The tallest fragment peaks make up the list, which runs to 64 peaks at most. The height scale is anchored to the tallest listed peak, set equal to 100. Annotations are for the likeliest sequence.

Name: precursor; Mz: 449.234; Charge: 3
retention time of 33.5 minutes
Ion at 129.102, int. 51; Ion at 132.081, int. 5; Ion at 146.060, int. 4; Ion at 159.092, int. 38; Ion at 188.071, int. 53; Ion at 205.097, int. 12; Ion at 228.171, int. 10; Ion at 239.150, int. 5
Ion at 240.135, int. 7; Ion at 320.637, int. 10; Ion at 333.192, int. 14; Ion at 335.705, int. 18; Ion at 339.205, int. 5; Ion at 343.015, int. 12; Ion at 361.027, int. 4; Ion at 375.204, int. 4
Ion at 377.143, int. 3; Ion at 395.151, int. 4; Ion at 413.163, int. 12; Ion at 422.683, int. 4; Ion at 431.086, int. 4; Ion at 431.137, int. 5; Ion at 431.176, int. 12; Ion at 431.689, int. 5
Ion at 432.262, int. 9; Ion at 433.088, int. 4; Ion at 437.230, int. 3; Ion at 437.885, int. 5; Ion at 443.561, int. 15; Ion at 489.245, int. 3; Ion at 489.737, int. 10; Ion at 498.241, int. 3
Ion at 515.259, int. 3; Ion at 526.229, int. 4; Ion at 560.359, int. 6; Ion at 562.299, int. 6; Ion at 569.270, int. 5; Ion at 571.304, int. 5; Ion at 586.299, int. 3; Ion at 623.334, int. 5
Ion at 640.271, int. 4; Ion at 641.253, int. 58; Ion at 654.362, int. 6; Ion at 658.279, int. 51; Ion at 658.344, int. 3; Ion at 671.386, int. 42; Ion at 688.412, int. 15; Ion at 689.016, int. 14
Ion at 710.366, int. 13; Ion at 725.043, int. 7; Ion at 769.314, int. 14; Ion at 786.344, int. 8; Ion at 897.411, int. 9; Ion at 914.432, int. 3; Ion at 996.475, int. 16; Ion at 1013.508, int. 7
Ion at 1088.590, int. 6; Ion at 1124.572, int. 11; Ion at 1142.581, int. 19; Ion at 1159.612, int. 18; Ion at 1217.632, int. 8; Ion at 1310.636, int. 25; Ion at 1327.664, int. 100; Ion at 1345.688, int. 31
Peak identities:
ion	m/z
y1 +W	205.097
y2 +K	333.192
y3 +V	432.262
y4 +K	560.359
y5 +Q	688.412
y8 +RED	1088.590
y9 +E	1217.632
b5	658.279
b6 +Q	786.344
b7 +K	914.432
b8 +V	1013.508
b9++ +K	571.304
y5-NH3	671.386
b4-NH3	526.229
b5-H2O	640.271
b5-NH3	641.253
b5-H2O++	320.637
b6-NH3	769.314
b7-NH3	897.411
b8-NH3	996.475
b8-H2O++	498.241
b9-NH3	1124.572
b9-H2O++	562.299
precursor-NH3+++	443.561
precursor	1345.688
internal KV	228.171
Imm-W	159.092
Sequences that fit:
#1 QEREDQKVKW	99%
Theoretical neutral mass: 1344.6786 Da; Explained intensity: 47%; Cleavages seen: 7 of 9; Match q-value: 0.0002; Taxon: Homo sapiens; Order taken from the database: R3-D5

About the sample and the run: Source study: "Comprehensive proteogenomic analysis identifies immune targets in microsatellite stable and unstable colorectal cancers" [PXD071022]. The sample analysed here came from Homo sapiens. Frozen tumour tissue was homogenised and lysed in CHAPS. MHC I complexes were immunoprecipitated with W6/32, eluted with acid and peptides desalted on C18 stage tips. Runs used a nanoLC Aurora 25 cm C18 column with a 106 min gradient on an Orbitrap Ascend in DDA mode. Sample details: material: primary tumor tissue (rectum); clinical group: rectum adenocarcinoma; extract: HLA class I peptides (W6/32 immunoprecipitation). Take into account that no protease digestion was applied to these peptides. Acquisition instrument: Orbitrap Ascend.